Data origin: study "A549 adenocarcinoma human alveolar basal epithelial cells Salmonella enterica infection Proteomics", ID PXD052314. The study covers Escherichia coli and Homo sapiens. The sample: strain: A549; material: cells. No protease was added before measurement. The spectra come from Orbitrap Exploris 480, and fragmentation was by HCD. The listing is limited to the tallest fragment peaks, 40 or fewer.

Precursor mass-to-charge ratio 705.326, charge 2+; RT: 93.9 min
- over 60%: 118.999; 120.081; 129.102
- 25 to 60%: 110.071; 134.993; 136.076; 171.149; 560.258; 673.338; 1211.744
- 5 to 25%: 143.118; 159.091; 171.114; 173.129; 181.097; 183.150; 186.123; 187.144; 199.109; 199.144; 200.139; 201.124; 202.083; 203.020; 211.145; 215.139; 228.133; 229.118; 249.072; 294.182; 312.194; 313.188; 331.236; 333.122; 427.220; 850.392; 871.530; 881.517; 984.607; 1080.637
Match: SNMAFWLPTIDD
Confidence: 0.90
Modified residues: none
Molecular formula: C64H92N14O20S
Theoretical neutral mass: 1408.6333 Da
Matched intensity: 29%
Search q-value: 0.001
From protein: WD repeat-containing protein 82 (WDR82, Q6UXN9)
Order taken from the database: S1-N2, A4-W6, P8-I10
Peak labels:
120.081	imm(F)
560.258	y5
673.338	y6
202.083	b2
249.072	y2
159.091	imm(W)
427.220	int. PTID
333.122	b3
294.182	int. LPT-H2O
312.194	int. LPT
850.392	b7